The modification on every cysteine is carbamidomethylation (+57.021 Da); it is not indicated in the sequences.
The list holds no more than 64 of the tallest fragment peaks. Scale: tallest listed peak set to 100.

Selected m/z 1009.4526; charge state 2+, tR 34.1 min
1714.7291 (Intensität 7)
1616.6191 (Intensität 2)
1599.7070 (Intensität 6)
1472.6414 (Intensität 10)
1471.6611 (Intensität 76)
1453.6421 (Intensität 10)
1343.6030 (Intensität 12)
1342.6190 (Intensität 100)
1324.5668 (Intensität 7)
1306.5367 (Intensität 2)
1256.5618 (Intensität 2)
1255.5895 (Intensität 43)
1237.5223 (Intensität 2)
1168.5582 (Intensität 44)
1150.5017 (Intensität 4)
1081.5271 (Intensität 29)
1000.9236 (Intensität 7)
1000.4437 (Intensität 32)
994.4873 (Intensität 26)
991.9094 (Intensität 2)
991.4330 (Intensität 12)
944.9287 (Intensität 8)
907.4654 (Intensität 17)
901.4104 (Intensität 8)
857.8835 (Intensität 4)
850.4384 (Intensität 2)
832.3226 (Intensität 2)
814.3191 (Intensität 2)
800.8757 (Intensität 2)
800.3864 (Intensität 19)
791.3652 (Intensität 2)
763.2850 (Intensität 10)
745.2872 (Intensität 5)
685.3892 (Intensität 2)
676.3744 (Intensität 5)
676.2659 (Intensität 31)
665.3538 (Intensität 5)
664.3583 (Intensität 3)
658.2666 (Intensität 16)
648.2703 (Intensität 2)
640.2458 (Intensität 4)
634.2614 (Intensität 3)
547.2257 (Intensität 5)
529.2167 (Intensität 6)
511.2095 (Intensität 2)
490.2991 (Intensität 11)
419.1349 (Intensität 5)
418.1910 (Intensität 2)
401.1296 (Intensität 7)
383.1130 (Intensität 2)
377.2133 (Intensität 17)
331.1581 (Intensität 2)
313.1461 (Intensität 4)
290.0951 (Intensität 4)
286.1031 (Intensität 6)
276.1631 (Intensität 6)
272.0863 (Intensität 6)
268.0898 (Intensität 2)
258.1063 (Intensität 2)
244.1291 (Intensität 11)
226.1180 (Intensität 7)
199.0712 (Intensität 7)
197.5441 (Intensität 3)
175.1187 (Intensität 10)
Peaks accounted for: {"175.1187": "y1", "276.1631": "y2", "377.2133": "y3", "490.2991": "y4", "676.3744": "y5", "850.4384": "y7", "907.4654": "y8", "994.4873": "y9", "1081.5271": "y10", "1168.5582": "y11", "1255.5895": "y12", "1342.6190": "y13", "1471.6611": "y14", "800.3864": "y15^2", "857.8835": "y16^2", "901.4104": "y17^2", "944.9287": "y18^2", "419.1349": "b4", "547.2257": "b5", "676.2659": "b6", "1453.6421": "y14-18", "791.3652": "y15-18^2", "199.0712": "b2-18", "286.1031": "b3-18", "401.1296": "b4-18", "529.2167": "b5-18", "658.2666": "b6-18", "745.2872": "b7-18", "832.3226": "b8-18", "1000.4437": "precursor-18^2", "1000.9236": "precursor-17^2", "244.1291": "int DK", "272.0863": "int SSD-18", "290.0951": "int SSD", "331.1581": "int SDK", "418.1910": "int SSDK"}
Peptide: (+42.01)-SSSDKESSSSSGSSWLTTR
Est. probability: 0.99
Formula: C80H128N24O37; Monoisotopic mass: 2016.8872 Da; Precursor mass error: +1.7 ppm; Share of listed intensity explained: 82%; Stretches of unproven order: none

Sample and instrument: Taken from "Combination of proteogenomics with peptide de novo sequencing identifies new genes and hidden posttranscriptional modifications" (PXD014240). Biological source: Sordaria macrospora. Conditions of this sample: strain: R19027 (wild type); genotype: wild type; genome: PRJNA391581; material: mycelium; time: 7 days; medium: BMM liquid medium; method: trypsin digestion, pH 8. Digestion of the proteins employed trypsin.